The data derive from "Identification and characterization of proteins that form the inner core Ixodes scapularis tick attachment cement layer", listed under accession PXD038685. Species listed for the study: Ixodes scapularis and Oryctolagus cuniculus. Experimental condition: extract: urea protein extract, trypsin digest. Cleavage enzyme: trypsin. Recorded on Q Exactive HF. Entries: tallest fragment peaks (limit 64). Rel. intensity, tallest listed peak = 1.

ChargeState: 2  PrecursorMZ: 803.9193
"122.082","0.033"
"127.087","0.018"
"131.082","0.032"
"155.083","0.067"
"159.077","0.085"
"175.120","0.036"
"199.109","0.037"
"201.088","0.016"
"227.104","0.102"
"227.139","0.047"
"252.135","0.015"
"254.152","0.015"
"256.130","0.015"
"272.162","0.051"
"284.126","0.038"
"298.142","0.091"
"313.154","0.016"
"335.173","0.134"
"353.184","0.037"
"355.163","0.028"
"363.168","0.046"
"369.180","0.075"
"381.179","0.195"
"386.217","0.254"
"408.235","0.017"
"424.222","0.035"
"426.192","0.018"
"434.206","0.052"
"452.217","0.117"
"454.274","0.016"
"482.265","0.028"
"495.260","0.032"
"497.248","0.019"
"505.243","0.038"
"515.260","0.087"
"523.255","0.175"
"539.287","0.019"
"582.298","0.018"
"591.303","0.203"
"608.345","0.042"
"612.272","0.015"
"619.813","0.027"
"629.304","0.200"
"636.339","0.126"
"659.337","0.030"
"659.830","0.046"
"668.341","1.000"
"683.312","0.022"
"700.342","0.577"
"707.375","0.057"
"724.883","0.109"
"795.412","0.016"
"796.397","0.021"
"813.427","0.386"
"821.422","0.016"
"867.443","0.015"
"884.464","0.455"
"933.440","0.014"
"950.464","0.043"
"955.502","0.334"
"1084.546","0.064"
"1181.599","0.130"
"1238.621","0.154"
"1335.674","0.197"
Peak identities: PG-CO internal 127.09 | a2 131.08 | PG internal 155.08 | b2 159.08 | y1 175.12 | PE-CO internal 199.11 | EA internal 201.09 | PE internal 227.10 | PGP internal 252.14 | b3-H2O 254.15 | b3 272.16 | GPE internal 284.13 | PEA internal 298.14 | GPEA internal 355.16 | PEAA internal 369.18 | PGPE internal 381.18 | y3 386.22 | PGPEA internal 452.22 | PEAAI internal 482.27 | y4-H2O 497.25 | y4 515.26 | PGPEAA internal 523.26 | y11-H2O++ 582.30 | y11++ 591.30 | y5-NH3 612.27 | y12++ 619.81 | y5 629.30 | y13-H2O++ 659.34 | y13-NH3++ 659.83 | y13++ 668.34 | y6-NH3 683.31 | y6 700.34 | y14++ 724.88 | prec-NH3++ 795.41 | y7-NH3 796.40 | y7 813.43 | y8-NH3 867.44 | y8 884.46 | y9 955.50 | y10 1084.55 | y11 1181.60 | y12 1238.62 | y13 1335.67
Sequence: SALPGPEAAIANEPNR, 99%
Elemental formula: C68H111N21O24; Precursor error: +8.1 ppm; Matched intensity: 87%; Peptide ends: one end was not made by the enzyme